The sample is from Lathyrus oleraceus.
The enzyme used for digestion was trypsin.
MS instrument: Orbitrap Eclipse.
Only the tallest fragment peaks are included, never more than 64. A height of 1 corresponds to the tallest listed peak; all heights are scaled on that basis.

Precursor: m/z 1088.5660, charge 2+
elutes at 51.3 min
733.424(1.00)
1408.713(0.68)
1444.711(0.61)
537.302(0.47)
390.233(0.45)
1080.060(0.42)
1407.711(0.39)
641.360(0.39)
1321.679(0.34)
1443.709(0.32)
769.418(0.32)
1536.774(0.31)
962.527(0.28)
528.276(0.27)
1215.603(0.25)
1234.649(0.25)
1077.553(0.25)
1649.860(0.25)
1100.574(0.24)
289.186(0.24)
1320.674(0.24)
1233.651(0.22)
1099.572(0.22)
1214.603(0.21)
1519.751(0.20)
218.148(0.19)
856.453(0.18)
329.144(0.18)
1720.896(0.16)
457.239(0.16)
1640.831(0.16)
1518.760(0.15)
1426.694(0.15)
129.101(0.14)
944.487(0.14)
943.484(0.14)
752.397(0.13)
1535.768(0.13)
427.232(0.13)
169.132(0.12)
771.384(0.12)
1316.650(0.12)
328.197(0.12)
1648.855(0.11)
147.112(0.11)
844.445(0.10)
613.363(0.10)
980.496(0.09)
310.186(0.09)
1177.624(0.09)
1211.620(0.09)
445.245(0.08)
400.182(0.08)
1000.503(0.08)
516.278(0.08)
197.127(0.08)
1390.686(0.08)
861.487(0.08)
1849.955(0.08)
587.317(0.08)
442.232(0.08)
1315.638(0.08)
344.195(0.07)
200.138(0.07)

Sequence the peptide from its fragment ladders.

The precursor m/z of 1088.5660 at charge 2+ translates to a neutral mass of 2175.117 Da.

y ions: C-terminus first, starting mass water plus a proton (19.018):
y1 147.112: +128.094 = K
y2 218.148: +71.036 = A
y3 289.186: +71.038 = A
y4 390.233: +101.047 = T
y5 537.302: +147.069 = F
y7 733.424: +196.122 = a gap that fits P + V (order open)
y8 861.487: +128.063 = Q
y9 962.527: +101.040 = T
y10 1077.553: +115.026 = D
y? 1233.651: +156.098 = a gap that fits R, or G + V (order open)
y? 1320.674: +87.023 = S
y? 1407.711: +87.037 = S
y? 1535.768: +128.057 = Q
y? 1648.855: +113.087 = L/I
Final y -> MH+: 527.27 = a stretch that the mass alone does not identify

Here is the b series, read from the N-terminus and starting from a proton (1.007):
b2 200.138: +199.131 = a gap that fits A + K (order open)
b3 328.197: +128.059 = Q
b4 457.239: +129.042 = E
b5 528.276: +71.037 = A
b6 641.360: +113.084 = L/I
b7 769.418: +128.058 = Q
b8 856.453: +87.035 = S
b9 943.484: +87.031 = S
b10 1000.503: +57.019 = G
b11 1099.572: +99.069 = V
b12 1214.603: +115.031 = D
b13 1315.638: +101.035 = T
b14 1443.709: +128.071 = Q

Partial sequence: <gap 199.131>QEALQSSGVDTQ<gap 196.122>FTAAK. Read L as L or I.

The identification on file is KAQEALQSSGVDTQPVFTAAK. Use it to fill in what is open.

Gap 199.131 -> KA (199.132)
Gap 196.122 -> PV (196.121)
The whole peptide comes to 2175.117 Da, against 2175.117 measured.

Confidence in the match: 99%
Explained peaks: 129.101 is y1-H2O; 147.112 is y1; 169.132 is internal PV-CO; 197.127 is internal PV; 200.138 is b2; 218.148 is y2; 289.186 is y3; 310.186 is b3-H2O; 328.197 is b3; 329.144 is internal AQE; 344.195 is internal PVF; 390.233 is y4; 400.182 is internal AQEA; 442.232 is internal QEAL; 445.245 is internal PVFT; 457.239 is b4; 516.278 is internal PVFTA; 528.276 is b5; 537.302 is y5; 587.317 is internal PVFTAA; 613.363 is a6; 641.360 is b6; 733.424 is y7; 752.397 is b7-NH3; 769.418 is b7; 844.445 is y8-NH3; 856.453 is b8; 861.487 is y8; 943.484 is b9; 944.487 is b9 iso1; 962.527 is y9; 980.496 is y19-NH3++; 1000.503 is b10; 1077.553 is y10; 1080.060 is prec-NH3++; 1099.572 is b11; 1100.574 is b11 iso1; 1214.603 is b12; 1215.603 is b12 iso1; 1233.651 is y12; 1234.649 is y12 iso1; 1315.638 is b13; 1316.650 is b13 iso1; 1320.674 is y13; 1321.679 is y13 iso1; 1390.686 is y14-NH3; 1407.711 is y14; 1426.694 is b14-NH3; 1443.709 is b14; 1535.768 is y15; 1648.855 is y16